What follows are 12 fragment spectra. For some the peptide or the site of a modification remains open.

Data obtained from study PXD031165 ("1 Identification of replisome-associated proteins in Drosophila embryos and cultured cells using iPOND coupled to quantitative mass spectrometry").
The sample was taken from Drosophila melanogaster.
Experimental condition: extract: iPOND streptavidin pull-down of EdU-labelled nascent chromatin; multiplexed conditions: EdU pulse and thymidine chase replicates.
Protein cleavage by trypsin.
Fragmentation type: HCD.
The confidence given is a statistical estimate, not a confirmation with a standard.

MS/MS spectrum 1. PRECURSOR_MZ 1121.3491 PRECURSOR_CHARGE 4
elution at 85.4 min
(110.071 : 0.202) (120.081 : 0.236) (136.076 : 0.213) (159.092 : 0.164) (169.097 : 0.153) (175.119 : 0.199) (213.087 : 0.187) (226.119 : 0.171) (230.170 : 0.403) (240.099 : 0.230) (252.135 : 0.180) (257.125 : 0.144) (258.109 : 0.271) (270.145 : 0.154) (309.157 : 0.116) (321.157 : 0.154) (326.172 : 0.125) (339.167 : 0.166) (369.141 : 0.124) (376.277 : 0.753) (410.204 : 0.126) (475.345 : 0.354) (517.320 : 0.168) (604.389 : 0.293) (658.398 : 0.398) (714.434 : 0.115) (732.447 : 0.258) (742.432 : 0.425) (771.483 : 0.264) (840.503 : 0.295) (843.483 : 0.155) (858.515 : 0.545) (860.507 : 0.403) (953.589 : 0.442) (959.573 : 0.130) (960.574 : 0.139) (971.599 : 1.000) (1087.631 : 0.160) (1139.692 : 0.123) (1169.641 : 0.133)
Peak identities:
- y1, 376.277
- y2, 475.345
- y3, 604.389
- y4, 732.447
- y5, 860.507
- y6, 959.573
- y7, 1087.631
- b4, 658.398
- b5, 771.483
- b6, 858.515
- b7, 971.599
- b9, 1139.692
- y4-H2O, 714.434
- y5-NH3, 843.483
- b6-H2O, 840.503
- b7-H2O, 953.589
- PA internal, 169.097
- QE-H2O internal, 240.099
- PAT-H2O internal, 252.135
- QQ internal, 257.125
- QE internal, 258.109
- PAT internal, 270.145
- intact tag, 230.170
- y6 isotope, 960.574
Match: (tmt)-ILSDISLPATSAITVQQAQQEQLQEEDVEQVQQEVK(tmt) selected as M+1 (prob. 0.90)

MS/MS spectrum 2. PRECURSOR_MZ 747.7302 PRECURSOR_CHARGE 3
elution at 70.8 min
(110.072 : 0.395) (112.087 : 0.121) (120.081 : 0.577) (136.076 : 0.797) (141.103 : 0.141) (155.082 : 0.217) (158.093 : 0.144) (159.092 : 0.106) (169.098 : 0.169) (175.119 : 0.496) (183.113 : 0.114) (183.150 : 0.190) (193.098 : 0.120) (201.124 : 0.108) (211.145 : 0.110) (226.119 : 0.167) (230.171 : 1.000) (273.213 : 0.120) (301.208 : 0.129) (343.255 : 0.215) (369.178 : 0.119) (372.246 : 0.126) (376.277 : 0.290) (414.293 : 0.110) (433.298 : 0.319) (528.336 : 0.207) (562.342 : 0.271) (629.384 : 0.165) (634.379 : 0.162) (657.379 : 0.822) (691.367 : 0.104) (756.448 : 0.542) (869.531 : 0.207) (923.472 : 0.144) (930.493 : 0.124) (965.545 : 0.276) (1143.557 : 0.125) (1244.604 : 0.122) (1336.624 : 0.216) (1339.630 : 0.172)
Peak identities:
- y1, 376.277
- y2, 433.298
- y3, 562.342
- y6, 923.472
- y8, 1143.557
- y9, 1244.604
- b1, 343.255
- b2, 414.293
- b3, 528.336
- b4, 657.379
- b5, 756.448
- b6, 869.531
- a4, 629.384
- imm Y, 136.076
- intact tag, 230.171
Match: (tmt)-IANEVLQTGYD(-h2o)YTEGK(tmt) (prob. 0.75) / (tmt)-IANEVLQTGYDYT(-h2o)EGK(tmt) (prob. 0.15)
The peaks do not settle the modification site.

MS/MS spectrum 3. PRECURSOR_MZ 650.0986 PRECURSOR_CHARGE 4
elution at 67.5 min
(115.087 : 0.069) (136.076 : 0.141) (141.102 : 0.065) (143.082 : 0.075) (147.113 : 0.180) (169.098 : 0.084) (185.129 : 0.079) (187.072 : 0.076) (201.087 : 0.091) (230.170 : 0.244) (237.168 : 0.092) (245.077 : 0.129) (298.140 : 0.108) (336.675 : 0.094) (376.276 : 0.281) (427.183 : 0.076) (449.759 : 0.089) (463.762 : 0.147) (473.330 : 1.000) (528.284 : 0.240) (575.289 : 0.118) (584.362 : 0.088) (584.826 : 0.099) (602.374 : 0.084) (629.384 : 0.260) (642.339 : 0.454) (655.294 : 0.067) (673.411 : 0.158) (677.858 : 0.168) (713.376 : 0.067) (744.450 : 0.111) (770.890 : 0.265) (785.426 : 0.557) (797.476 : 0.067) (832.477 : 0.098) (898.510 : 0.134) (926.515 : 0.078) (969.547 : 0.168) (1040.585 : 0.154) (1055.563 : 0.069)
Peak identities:
- y1, 376.276
- y2, 473.330
- y2^2+, 237.168
- y3, 602.374
- y4, 673.411
- y5, 744.450
- b4, 629.384
- b6, 797.476
- b7, 926.515
- b7^2+, 463.762
- b8, 1055.563
- b8^2+, 528.284
- b9^2+, 584.826
- b10^2+, 642.339
- b11^2+, 677.858
- b12^2+, 713.376
- b13^2+, 770.890
- y3-H2O, 584.362
- y8-NH3, 1040.585
- AA-CO internal, 115.087
- PA-CO internal, 141.102
- AA internal, 143.082
- PA internal, 169.098
- AL internal, 185.129
- DA internal, 187.072
- AE internal, 201.087
- DE internal, 245.077
- AEP internal, 298.140
- EPAE internal, 427.183
- PAEELD internal, 655.294
- intact tag, 230.170
Match: (tmt)-KAAEPAEELDAADEALAAEPK(tmt) (prob. 0.75) / K(tmt)AAEPAEELDAADEALAAEPK(tmt) (prob. 0.20)
The peaks do not settle the modification site.

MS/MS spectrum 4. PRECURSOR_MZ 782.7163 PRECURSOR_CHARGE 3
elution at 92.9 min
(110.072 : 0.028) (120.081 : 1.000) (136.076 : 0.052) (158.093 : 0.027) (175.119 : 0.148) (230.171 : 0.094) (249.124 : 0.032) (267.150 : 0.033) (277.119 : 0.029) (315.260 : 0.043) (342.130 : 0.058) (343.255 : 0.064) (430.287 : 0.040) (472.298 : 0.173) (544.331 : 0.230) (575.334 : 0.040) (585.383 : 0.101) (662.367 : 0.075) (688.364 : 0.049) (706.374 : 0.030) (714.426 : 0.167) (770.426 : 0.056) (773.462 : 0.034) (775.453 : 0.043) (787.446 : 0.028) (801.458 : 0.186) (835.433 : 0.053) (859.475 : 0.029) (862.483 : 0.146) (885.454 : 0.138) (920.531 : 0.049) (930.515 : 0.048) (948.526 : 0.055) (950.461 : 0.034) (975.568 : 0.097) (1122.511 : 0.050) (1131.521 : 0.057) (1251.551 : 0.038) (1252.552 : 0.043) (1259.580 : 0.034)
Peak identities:
- y1, 175.119
- y6, 688.364
- y7, 835.433
- y8, 950.461
- y10, 1122.511
- y11, 1251.551
- b1, 343.255
- b2, 472.298
- b3, 585.383
- b4, 714.426
- b5, 801.458
- b6, 948.526
- y1-NH3, 158.093
- b6-H2O, 930.515
- a1, 315.260
- a5, 773.462
- a6, 920.531
- FE-CO internal, 249.124
- FE internal, 277.119
- imm F, 120.081
- intact tag, 230.171
- y11 isotope, 1252.552
Match: (tmt)-IEIESFFEGDDFS(-h2o)ETLTR (prob. 0.30) / (tmt)-IEIESFFEGDDFSE(-h2o)TLTR (prob. 0.25) / (tmt)-IEIESFFEGDD(-h2o)FSETLTR (prob. 0.20) / none of these (prob. 0.25)
The peaks do not settle the modification site.

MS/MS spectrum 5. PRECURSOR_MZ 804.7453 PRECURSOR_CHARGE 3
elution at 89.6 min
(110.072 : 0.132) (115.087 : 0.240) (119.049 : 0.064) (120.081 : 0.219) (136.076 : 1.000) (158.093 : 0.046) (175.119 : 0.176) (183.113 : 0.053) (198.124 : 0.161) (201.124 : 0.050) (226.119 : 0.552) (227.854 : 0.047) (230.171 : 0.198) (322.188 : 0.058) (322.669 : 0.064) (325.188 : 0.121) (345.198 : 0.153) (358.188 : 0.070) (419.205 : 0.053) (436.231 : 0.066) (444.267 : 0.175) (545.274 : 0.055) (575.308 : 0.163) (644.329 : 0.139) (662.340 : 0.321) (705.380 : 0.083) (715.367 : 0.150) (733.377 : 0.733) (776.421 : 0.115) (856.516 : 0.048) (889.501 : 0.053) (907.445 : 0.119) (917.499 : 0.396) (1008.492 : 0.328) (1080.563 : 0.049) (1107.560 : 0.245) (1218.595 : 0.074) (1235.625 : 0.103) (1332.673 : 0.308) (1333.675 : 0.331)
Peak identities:
- y1, 175.119
- y2, 322.188
- y3, 436.231
- y7, 907.445
- y8, 1008.492
- y9, 1107.560
- y10, 1235.625
- y11, 1332.673
- b1, 345.198
- b2, 444.267
- b3, 575.308
- b4, 662.340
- b5, 733.377
- b7, 917.499
- b8, 1080.563
- y1-NH3, 158.093
- y3-NH3, 419.205
- y9-H2O^2+, 545.274
- y10-NH3, 1218.595
- b4-H2O, 644.329
- b5-H2O, 715.367
- a5, 705.380
- a7, 889.501
- VT-H2O internal, 183.113
- PQ-CO internal, 198.124
- VT internal, 201.124
- PQ internal, 226.119
- PQV internal, 325.188
- imm F, 120.081
- imm Y, 136.076
- intact tag, 230.171
- y11 isotope, 1333.675
Match: (tmt)-DVMSAALYPQVTND(-h2o)FLNFR (prob. 0.85) / none of these (prob. 0.15)

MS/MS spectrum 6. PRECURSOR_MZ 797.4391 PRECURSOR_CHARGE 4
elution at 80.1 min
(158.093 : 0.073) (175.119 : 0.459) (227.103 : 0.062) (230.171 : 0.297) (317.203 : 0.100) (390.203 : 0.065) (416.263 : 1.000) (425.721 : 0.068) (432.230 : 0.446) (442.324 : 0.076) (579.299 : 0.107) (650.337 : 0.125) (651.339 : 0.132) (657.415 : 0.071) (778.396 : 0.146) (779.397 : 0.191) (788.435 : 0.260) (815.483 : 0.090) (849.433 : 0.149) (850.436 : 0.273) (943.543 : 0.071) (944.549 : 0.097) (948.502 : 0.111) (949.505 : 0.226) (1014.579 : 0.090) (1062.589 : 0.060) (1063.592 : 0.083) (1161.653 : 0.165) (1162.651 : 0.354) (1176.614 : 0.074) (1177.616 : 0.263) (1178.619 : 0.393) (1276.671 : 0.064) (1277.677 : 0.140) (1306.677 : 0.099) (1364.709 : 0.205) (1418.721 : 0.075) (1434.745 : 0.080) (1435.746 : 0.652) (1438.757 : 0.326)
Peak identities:
- y1, 175.119
- y9, 944.549
- b2, 442.324
- b4, 657.415
- y1-NH3, 158.093
- intact tag, 230.171
Match: (tmt)-VITNNTTLPEESELNVQELNLSSAALR selected as M+2 (prob. 0.50) / none of these (prob. 0.50)

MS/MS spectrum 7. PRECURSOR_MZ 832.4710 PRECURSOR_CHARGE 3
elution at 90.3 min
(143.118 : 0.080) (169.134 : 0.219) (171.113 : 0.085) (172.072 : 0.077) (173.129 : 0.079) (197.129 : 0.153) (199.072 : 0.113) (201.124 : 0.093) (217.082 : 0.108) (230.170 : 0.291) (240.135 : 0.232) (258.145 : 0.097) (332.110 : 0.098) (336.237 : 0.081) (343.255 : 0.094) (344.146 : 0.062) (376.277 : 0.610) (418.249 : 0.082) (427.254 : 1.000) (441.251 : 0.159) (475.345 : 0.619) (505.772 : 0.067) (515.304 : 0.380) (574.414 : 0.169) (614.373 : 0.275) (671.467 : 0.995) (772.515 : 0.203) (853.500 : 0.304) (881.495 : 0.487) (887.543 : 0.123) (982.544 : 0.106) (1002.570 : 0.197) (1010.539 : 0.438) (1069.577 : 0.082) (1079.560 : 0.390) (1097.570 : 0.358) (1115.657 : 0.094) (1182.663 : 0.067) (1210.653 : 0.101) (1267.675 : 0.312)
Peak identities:
- y1, 376.277
- y2, 475.345
- y3, 574.414
- y4, 671.467
- y4^2+, 336.237
- y5, 772.515
- y6, 887.543
- y7, 1002.570
- y8, 1115.657
- b1, 343.255
- b3, 515.304
- b4, 614.373
- b7, 881.495
- b8, 1010.539
- b9, 1097.570
- b10, 1210.653
- b11, 1267.675
- y17-NH3^2+, 982.544
- b9-H2O, 1079.560
- a7, 853.500
- a9, 1069.577
- a10, 1182.663
- GI-CO internal, 143.118
- PV-CO internal, 169.134
- GI internal, 171.113
- SL-CO internal, 173.129
- PV internal, 197.129
- ES-H2O internal, 199.072
- SL internal, 201.124
- ES internal, 217.082
- SLG-H2O internal, 240.135
- SLG internal, 258.145
- DDT internal, 332.110
- LDD internal, 344.146
- intact tag, 230.170
Match: (tmt)-IGDVD(-h2o)GIESLGLLDDTPVVK(tmt) (prob. 0.85) / none of these (prob. 0.15)

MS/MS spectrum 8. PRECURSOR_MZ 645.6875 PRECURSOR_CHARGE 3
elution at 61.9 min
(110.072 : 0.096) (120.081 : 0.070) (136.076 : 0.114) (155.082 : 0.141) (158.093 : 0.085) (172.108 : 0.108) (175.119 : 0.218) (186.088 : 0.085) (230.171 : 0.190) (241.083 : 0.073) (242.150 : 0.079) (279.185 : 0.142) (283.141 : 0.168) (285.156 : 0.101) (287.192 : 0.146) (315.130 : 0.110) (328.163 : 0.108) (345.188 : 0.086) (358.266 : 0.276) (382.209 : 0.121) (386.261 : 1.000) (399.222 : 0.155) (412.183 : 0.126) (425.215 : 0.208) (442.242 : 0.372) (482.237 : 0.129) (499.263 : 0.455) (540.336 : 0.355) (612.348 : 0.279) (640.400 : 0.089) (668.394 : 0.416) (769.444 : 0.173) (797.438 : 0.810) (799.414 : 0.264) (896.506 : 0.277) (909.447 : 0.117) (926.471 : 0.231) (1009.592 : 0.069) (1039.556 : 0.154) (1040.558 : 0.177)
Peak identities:
- y1, 175.119
- y3, 345.188
- y4, 442.242
- y5, 499.263
- y6, 612.348
- y9, 926.471
- y10, 1039.556
- b1, 287.192
- b2, 386.261
- b4, 540.336
- b5, 668.394
- b6, 797.438
- b7, 896.506
- b8, 1009.592
- y1-NH3, 158.093
- y3-NH3, 328.163
- y4-NH3, 425.215
- y5-NH3, 482.237
- y9-NH3, 909.447
- a2, 358.266
- a5, 640.400
- a6, 769.444
- PG internal, 155.082
- GQ internal, 186.088
- IQ internal, 242.150
- PGQ internal, 283.141
- GQE internal, 315.130
- VPGQ internal, 382.209
- PGQE internal, 412.183
- intact tag, 230.171
- y10 isotope, 1040.558
Match: (tmt)-GVPGQEVIQGEIGPP(ox)GR (prob. 0.75) / none of these (prob. 0.25)

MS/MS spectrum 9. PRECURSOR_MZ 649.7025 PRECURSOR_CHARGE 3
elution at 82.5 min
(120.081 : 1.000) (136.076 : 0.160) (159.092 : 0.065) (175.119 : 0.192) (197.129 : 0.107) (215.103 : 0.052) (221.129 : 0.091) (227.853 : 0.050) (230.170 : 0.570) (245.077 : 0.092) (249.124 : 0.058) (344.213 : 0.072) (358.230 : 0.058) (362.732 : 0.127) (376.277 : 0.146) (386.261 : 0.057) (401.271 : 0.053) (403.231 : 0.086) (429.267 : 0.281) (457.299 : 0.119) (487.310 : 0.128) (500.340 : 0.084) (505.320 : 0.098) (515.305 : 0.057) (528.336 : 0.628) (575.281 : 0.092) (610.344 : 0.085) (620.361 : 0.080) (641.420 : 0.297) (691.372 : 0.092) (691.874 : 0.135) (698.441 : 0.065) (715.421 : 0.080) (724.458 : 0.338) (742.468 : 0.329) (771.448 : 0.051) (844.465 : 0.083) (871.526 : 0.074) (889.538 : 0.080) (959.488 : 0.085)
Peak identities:
- y1, 376.277
- y2, 505.320
- y6, 959.488
- b2, 358.230
- b3, 429.267
- b4, 528.336
- b5, 641.420
- b6, 742.468
- b7, 889.538
- y2-H2O, 487.310
- y4-H2O, 715.421
- y5-H2O, 844.465
- b6-H2O, 724.458
- b7-H2O, 871.526
- a3, 401.271
- a4, 500.340
- TF-CO internal, 221.129
- TF internal, 249.124
- imm F, 120.081
- intact tag, 230.170
Match: (tmt)-GAAVITFVD(-h2o)EEVEK(tmt) (prob. 0.40) / (tmt)-GAAVITFVDEE(-h2o)VEK(tmt) (prob. 0.30) / (tmt)-GAAVITFVDE(-h2o)EVEK(tmt) (prob. 0.10) / (tmt)-GAAVITFVDEEVE(-h2o)K(tmt) (prob. 0.05)
The peaks do not settle the modification site.

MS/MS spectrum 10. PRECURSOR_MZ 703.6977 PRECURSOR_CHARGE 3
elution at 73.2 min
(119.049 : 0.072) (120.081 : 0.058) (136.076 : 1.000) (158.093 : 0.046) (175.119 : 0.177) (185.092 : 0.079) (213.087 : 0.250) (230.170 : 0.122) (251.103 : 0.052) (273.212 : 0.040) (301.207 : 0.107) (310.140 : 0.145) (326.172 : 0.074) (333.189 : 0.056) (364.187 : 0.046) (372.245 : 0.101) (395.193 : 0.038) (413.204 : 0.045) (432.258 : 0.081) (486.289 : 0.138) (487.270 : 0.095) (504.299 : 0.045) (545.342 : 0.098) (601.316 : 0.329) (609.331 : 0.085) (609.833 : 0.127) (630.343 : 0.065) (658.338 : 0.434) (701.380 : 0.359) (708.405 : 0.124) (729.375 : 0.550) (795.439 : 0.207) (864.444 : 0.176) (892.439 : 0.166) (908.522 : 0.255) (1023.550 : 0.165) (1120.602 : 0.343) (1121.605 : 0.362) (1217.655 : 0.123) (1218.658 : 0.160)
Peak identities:
- y1, 175.119
- y3, 333.189
- y4, 432.258
- y5, 545.342
- y6, 708.405
- y7, 795.439
- y8, 908.522
- y9, 1023.550
- y10, 1120.602
- y11, 1217.655
- y11^2+, 609.331
- b1, 301.207
- b2, 372.245
- b3, 486.289
- b4, 601.316
- b5, 658.338
- b6, 729.375
- b7, 892.439
- y1-NH3, 158.093
- a1, 273.212
- a5, 630.343
- a6, 701.380
- a7, 864.444
- PD-CO internal, 185.092
- PD internal, 213.087
- SY internal, 251.103
- PPD internal, 310.140
- PDL internal, 326.172
- LSY internal, 364.187
- PDLS internal, 413.204
- imm Y, 136.076
- intact tag, 230.170
- y11^2+ isotope, 609.833
- y10 isotope, 1121.605
- y11 isotope, 1218.658
Match: (tmt)-AANN(deam)GAYPPDLSYIVSAR (prob. 0.90) / (tmt)-AAN(deam)NGAYPPDLSYIVSAR (prob. 0.10)
The peaks do not settle the modification site.

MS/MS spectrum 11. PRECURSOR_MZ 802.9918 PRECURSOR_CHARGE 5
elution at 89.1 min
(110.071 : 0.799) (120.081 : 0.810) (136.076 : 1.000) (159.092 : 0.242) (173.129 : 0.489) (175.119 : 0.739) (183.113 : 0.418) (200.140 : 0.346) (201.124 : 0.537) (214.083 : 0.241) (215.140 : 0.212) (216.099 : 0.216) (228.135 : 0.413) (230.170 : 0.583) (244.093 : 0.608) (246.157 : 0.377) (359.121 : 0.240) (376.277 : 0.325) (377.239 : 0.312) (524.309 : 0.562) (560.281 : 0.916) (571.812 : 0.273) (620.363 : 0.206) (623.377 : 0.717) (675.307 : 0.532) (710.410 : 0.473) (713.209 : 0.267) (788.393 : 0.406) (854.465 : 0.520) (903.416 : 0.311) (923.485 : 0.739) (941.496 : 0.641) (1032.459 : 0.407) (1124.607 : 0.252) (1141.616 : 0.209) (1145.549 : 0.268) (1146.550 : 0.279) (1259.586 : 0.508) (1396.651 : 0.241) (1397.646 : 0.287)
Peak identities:
- y1, 175.119
- y2, 246.157
- y5, 560.281
- y6, 675.307
- y7, 788.393
- y8, 903.416
- y9, 1032.459
- y10, 1145.549
- y11, 1259.586
- y12, 1396.651
- b1, 377.239
- b2, 524.309
- b3, 623.377
- b4, 710.410
- b6, 854.465
- b7, 941.496
- b9, 1141.616
- b7-H2O, 923.485
- VT-CO internal, 173.129
- VT-H2O internal, 183.113
- VQ-CO internal, 200.140
- VT internal, 201.124
- NE-CO internal, 216.099
- VQ internal, 228.135
- NE internal, 244.093
- NED internal, 359.121
- imm H, 110.071
- imm F, 120.081
- intact tag, 230.170
- y10 isotope, 1146.550
- y12 isotope, 1397.646
Match: (tmt)-FFVSSGSVTVNEDSSVQVLAEEAHNIEDIDANEAR selected as M+3 (prob. 0.55) / (tmt)-FFVSSGSVTVN(deam)EDSSVQVLAEEAHNIEDIDANEAR selected as M+2 (prob. 0.35) / (tmt)-FFVSSGSVTVNEDSSVQ(deam)VLAEEAHNIEDIDANEAR selected as M+2 (prob. 0.10)
The 1 Da shift has two readings: isotope or deamidation.

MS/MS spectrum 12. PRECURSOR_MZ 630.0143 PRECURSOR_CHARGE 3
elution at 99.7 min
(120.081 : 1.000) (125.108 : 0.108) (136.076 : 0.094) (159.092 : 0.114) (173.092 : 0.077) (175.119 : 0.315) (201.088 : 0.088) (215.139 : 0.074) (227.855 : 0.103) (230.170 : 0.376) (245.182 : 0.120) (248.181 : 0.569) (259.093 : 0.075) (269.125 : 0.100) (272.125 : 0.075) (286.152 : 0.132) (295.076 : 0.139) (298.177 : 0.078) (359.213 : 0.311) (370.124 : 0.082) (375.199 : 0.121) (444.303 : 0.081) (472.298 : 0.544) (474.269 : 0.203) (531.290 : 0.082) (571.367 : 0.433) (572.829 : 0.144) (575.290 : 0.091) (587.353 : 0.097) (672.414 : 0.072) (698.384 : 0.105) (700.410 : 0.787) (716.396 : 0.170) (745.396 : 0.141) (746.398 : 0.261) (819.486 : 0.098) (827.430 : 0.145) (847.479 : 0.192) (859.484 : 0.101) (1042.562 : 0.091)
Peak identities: none
Match: no peptide assigned